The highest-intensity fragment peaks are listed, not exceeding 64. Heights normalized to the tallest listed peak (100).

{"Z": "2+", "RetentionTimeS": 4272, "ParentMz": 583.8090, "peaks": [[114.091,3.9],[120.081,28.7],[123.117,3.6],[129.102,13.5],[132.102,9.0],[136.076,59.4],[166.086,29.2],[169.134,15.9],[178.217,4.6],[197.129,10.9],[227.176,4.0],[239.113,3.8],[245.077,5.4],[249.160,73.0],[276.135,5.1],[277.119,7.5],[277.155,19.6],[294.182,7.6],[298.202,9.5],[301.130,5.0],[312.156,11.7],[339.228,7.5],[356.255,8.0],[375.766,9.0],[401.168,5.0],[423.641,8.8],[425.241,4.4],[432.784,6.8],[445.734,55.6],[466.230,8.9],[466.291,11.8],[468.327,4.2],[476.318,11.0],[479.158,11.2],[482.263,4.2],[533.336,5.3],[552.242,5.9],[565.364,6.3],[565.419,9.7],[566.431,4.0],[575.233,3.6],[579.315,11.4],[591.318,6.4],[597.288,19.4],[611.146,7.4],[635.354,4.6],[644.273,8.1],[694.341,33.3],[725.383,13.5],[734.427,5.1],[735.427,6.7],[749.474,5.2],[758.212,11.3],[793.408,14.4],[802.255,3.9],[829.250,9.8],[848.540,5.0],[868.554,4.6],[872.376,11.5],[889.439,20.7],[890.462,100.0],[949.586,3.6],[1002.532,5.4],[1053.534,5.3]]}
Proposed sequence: IYPVDLGDKF - 99%
Molecular formula: C56H83N11O16
Calculated mass: 1165.6019 Da
Error: +1.3 ppm
Explained intensity: 62%
Backbone bonds with an ion: 8 of 9
Source protein: DNA-directed RNA polymerases I, II, and III subunit RPABC3 (POLR2H, P52434)
Taxon: Homo sapiens
Residues the ladder does not order: G7-D8
Peak annotations:
166.09	y1 +F
294.18	y2 +K
466.23	y4 +GD
579.32	y5 +L
694.34	y6 +D
793.41	y7 +V
890.46	y8 +P
445.73	y8(2+)
1053.53	y9 +Y
277.16	b2 +IY
249.16	a2
169.13	int PV-CO
197.13	int PV
312.16	int PVD
401.17	int DLGD
425.24	int PVDL
482.26	int PVDLG
597.29	int PVDLGD
120.08	F immonium
136.08	Y immonium

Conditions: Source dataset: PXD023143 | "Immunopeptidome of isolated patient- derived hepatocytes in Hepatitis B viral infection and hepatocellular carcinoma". organism=Homo sapiens. Experimental condition: extract: HLA-I bound peptides (immunoprecipitation). Enzyme field: none; sample not digested. Which instrument and fragmentation? Orbitrap Fusion Lumos and HCD.